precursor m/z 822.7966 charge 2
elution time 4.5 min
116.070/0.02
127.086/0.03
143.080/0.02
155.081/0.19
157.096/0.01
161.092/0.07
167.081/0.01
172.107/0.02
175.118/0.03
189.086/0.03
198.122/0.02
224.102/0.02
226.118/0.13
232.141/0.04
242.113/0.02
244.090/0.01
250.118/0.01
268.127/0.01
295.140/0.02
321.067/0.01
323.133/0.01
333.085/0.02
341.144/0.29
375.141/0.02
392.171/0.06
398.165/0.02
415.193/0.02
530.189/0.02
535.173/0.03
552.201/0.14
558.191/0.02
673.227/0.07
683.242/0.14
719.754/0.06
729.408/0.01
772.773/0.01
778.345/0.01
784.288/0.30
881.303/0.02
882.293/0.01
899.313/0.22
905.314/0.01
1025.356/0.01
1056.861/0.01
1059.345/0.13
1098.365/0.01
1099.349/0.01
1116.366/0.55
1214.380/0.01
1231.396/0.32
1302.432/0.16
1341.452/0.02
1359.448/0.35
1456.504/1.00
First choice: TSPGADGC[+57.0215]DTMC[+57.0215]C[+57.0215]GR, probability 0.99
Precursor error: -0.6 ppm; Matched intensity: 93%; Bond coverage: 13 of 14
Fragment matches: 175.118 is y(1), 232.141 is y(2), 392.171 is y(3), 552.201 is y(4), 683.242 is y(5), 784.288 is y(6), 899.313 is y(7), 1059.345 is y(8), 1116.366 is y(9), 1231.396 is y(10), 1302.432 is y(11), 1359.448 is y(12), 1456.504 is y(13), 189.086 is b(2), 375.141 is y(3)-NH3, 535.173 is y(4)-NH3, 881.303 is y(7)-H2O, 882.293 is y(7)-NH3, 1098.365 is y(9)-H2O, 1099.349 is y(9)-NH3, 1214.380 is y(10)-NH3, 1341.452 is y(12)-H2O, 719.754 is y(13)-H2O^2, 268.127 is b(3)-H2O, 161.092 is a(2), 127.086 is int(PG-CO), 155.081 is int(PG), 224.102 is int(SPG-H2O), 226.118 is int(PGA), 242.113 is int(SPG), 244.090 is int(GAD), 321.067 is int(C[+57.0215]C[+57.0215]), 333.085 is int(DGC[+57.0215]), 341.144 is int(PGAD), 398.165 is int(PGADG)

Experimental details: Recorded for this sample: material: cells. The peptides come from proteins digested with trypsin. The spectra were recorded on Orbitrap Fusion Lumos.